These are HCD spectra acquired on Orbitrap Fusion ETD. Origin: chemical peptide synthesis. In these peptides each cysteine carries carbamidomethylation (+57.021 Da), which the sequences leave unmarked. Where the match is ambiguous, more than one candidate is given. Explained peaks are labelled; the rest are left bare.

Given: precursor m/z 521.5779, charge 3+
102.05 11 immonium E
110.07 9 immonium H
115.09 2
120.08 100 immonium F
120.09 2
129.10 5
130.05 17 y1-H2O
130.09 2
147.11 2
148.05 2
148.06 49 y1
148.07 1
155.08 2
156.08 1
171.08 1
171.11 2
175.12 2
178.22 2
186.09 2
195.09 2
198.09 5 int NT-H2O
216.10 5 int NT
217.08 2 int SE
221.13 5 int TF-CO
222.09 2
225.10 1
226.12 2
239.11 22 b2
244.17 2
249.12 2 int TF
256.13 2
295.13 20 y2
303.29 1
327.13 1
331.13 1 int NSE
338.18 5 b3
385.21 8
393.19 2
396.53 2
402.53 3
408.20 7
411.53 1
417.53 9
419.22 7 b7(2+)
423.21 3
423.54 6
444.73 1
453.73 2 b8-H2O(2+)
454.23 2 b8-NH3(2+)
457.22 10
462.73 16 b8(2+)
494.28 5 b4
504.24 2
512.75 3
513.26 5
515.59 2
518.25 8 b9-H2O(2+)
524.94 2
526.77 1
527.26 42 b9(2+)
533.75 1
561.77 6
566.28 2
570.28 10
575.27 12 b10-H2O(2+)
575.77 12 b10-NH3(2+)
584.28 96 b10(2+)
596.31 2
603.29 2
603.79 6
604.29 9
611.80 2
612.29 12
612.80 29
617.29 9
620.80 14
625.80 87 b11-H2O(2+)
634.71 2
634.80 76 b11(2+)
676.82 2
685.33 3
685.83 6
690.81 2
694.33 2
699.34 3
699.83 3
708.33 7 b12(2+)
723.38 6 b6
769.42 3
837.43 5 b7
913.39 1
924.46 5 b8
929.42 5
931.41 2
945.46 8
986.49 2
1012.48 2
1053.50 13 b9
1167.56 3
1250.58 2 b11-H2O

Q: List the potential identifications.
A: THVRTQNSENTFE (confident, 99%)

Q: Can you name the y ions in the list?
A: y1 and y2.

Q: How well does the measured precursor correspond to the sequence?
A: The calculated value is m/z 521.5780, and the resulting error is -0.1 ppm.

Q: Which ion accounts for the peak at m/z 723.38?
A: Ion: b6. m/z: 723.38. Corresponds to the first 6 residues (THVRTQ), charge 1+.